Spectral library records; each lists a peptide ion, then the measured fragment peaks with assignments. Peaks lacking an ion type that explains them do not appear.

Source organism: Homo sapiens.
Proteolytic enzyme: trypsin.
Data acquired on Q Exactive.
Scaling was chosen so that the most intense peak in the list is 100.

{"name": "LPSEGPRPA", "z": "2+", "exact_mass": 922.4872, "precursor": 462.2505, "m_z": [183.149, 185.092, 211.144, 405.709, 440.263, 497.284, 626.326, 695.345, 713.357, 810.410], "int": [1, 1, 1, 24, 5, 21, 23, 5, 100, 41], "label": ["a_2", "internal-PS", "b_2", "y_8++", "y_4", "y_5", "y_6", "y_7-H2O", "y_7", "y_8"]}
ID confidence: confident, 99%

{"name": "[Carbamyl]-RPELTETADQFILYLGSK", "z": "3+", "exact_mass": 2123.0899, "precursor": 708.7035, "m_z": [120.081, 129.102, 136.076, 200.115, 227.176, 234.145, 244.093, 249.160, 277.157, 288.119, 291.166, 334.177, 404.250, 426.209, 426.714, 462.234, 539.296, 567.314, 622.328, 640.339, 666.312, 680.397, 769.386, 793.482, 852.423, 870.433, 940.544, 1056.502, 1184.557], "int": [7, 1, 1, 11, 2, 2, 4, 2, 1, 3, 13, 6, 22, 4, 7, 5, 18, 42, 9, 18, 18, 100, 85, 91, 19, 47, 89, 81, 81], "label": ["imm(F)", "y_1-H2O", "imm(Y)", "b_1", "internal-IL", "y_2", "internal-DQ", "internal-LY-CO", "internal-LY", "internal-TAD", "y_3", "internal-YLG", "y_4", "b_3", "b_7-H2O++", "b_8-H2O++", "b_4", "y_5", "b_5-H2O", "b_5", "b_11++", "y_6", "b_6", "y_7", "b_7-H2O", "b_7", "y_8", "b_9", "b_10"]}
ID confidence: probable, 85%